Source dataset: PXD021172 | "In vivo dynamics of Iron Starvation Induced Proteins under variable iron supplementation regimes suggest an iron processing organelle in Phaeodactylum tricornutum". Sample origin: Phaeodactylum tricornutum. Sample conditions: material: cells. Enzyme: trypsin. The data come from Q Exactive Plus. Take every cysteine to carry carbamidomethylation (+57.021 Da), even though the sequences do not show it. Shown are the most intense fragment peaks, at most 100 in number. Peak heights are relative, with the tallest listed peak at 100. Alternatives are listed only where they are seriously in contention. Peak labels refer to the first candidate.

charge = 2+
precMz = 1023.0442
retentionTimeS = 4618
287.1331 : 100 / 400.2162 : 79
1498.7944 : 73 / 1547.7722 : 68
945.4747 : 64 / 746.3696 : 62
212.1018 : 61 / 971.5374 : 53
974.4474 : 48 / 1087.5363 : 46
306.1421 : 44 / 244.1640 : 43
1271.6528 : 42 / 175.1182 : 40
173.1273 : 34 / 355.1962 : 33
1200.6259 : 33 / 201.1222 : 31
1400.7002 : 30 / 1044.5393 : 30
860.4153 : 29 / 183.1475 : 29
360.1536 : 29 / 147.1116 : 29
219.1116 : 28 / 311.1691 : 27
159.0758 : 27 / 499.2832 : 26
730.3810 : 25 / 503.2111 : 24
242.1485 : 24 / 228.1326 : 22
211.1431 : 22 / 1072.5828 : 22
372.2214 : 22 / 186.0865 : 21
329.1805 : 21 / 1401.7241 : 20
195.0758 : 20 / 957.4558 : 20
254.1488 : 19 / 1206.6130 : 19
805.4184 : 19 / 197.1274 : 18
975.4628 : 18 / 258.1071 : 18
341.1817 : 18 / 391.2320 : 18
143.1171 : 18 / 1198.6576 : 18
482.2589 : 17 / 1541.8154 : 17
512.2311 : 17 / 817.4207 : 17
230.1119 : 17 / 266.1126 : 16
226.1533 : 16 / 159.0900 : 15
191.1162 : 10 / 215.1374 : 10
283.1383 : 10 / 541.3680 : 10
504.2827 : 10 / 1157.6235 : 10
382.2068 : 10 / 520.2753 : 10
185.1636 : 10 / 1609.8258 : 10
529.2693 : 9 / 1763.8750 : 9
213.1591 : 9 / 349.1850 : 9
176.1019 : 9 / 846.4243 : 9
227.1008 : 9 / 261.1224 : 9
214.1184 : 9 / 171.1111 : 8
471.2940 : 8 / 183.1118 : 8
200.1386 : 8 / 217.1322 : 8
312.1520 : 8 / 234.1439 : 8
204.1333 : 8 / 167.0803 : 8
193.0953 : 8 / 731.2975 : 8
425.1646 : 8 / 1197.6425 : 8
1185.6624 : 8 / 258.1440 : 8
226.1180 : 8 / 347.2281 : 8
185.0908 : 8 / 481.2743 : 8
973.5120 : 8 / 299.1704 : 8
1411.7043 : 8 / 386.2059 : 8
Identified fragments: y1 (147.1116), y2 (234.1439), y3 (347.2281), y9 (971.5374), y10 (1072.5828), y11 (1185.6624), y13 (1401.7241), y14 (1498.7944), b2 (219.1116), b3 (306.1421), b8 (860.4153), b9 (973.5120), y15-17 (1609.8258), y15-17(2+) (805.4184), b5-18 (529.2693), a2 (191.1162)
Sequence: FASIQPTDLTPAVEDLLSK
Estimated probability: 99%
Next best: none in contention
PTMs: none
Calculated mass: 2044.0728 Da
Bonds covered: 10 of 18
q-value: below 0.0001
Source protein: oligopeptidase A (PTTT1_LOCUS2344, A0A8J9RZ95)
Residues: 21-39
Observed mass: 2044.074 Da
Order taken from the database: F1-A2, I4-Q5, T7-D8, P11-L16